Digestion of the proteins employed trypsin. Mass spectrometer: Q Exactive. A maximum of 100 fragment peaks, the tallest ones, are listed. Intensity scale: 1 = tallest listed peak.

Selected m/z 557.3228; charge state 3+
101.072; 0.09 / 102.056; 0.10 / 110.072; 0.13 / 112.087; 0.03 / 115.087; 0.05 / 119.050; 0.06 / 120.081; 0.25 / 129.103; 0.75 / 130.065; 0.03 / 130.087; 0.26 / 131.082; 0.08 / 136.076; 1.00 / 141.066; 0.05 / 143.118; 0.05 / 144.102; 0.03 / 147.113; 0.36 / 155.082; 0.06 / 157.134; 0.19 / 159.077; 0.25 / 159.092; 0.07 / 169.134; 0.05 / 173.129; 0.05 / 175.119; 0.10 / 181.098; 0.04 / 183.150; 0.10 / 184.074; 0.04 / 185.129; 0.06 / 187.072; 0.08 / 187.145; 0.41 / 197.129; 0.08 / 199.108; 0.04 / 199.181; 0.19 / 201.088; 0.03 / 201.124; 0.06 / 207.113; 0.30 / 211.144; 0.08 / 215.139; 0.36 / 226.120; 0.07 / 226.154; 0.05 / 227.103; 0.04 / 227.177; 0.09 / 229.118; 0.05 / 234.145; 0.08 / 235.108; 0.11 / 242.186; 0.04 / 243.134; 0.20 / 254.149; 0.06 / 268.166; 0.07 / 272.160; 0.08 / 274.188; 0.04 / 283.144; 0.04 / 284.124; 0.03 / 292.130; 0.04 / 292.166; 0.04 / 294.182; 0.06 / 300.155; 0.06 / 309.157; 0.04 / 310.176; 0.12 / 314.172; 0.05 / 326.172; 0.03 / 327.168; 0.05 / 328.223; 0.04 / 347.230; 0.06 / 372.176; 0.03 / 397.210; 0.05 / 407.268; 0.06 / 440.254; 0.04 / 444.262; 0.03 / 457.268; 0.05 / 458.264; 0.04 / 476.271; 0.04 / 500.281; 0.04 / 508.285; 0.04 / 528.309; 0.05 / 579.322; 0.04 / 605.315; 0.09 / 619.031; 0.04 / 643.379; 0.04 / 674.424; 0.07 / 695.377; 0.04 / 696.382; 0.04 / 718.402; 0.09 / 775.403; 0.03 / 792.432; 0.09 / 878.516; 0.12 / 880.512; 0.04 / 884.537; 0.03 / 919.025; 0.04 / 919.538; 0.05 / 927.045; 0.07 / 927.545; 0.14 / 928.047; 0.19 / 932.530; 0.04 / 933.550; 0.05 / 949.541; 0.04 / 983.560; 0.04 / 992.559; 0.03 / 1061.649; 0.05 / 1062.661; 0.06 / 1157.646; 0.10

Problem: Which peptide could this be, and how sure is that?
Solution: TGLIKPQTLIEELSK - 90%

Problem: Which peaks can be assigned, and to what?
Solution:
ion	m/z
y1	147.113
y2	234.145
y3	347.230
y4	476.271
y5	605.315
y6	718.402
y8	932.530
y10	1157.646
y10 2+	579.322
y11 2+	643.379
b2	159.077
b3	272.160
y1-H2O	129.103
y1-NH3	130.087
y4-H2O	458.264
b2-H2O	141.066
b3-H2O	254.149
a2	131.082
Imm-Q	101.072
Imm-E	102.056

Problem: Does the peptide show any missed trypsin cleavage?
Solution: No, none.

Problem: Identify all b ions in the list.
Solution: b2 and b3.

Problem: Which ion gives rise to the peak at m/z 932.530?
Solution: Ion: y8. m/z: 932.530. Corresponds to the last 8 residues (TLIEELSK), charge 1+.